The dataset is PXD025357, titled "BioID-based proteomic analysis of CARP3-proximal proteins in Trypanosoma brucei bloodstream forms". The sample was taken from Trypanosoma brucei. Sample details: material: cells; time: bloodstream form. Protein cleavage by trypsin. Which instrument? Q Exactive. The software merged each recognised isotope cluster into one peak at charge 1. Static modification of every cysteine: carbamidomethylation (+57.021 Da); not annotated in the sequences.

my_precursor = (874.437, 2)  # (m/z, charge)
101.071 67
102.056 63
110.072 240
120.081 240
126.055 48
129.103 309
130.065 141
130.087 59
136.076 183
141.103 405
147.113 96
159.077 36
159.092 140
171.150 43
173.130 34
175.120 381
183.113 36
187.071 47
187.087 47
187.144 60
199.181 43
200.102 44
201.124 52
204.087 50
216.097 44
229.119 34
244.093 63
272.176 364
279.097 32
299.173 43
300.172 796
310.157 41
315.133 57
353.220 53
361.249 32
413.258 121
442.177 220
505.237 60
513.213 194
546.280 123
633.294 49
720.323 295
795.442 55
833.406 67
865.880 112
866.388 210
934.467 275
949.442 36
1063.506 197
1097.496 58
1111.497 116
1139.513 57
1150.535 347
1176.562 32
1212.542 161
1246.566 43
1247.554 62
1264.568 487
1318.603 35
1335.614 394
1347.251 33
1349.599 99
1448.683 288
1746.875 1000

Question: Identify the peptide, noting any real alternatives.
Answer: LWLANSETLSQGTGDR (prob. 0.99)

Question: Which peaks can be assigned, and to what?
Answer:
| m/z | ion |
|---|---|
| 101.071 | imm Q |
| 102.056 | imm E |
| 159.077 | internal GT |
| 159.092 | imm W |
| 173.130 | internal LS-CO |
| 175.120 | y(1) |
| 183.113 | internal LS-H2O |
| 201.124 | internal LS |
| 216.097 | internal SQ |
| 272.176 | a(2) |
| 299.173 | internal LAN |
| 300.172 | b(2) |
| 413.258 | b(3) |
| 505.237 | y(5) |
| 633.294 | y(6) |
| 720.323 | y(7) |
| 833.406 | y(8) |
| 934.467 | y(9) |
| 1063.506 | y(10) |
| 1150.535 | y(11) |
| 1246.566 | y(12)-H2O |
| 1247.554 | y(12)-NH3 |
| 1264.568 | y(12) |
| 1318.603 | y(13)-NH3 |
| 1335.614 | y(13) |
| 1448.683 | y(14) |

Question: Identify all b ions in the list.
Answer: b2 and b3.